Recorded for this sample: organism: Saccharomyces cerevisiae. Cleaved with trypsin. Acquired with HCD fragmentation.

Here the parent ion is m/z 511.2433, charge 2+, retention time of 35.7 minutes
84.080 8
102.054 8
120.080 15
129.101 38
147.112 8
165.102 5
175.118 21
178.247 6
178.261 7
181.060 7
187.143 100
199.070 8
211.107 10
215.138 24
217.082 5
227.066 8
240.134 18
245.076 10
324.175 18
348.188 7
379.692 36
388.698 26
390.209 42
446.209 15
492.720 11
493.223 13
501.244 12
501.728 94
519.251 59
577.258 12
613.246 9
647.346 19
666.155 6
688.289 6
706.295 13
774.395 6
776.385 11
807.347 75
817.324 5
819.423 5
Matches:
1. TLTENDNSK (0.99)
Modifications: none; Molecular formula: C40H68N12O19; Bond coverage: 5 of 8; Observed mass: 1020.472 Da; Order not shown by the fragments: T1-L2, N5-D6, N7-S8
Ion assignments: 187.14 (a2), 807.35 (y7), 129.10 (y1-H2O), 215.14 (b2), 706.30 (y6), 577.26 (y5), 102.05 (immonium E), 147.11 (y1), 84.08 (immonium K-NH3), 348.19 (y3), 688.29 (y6-H2O)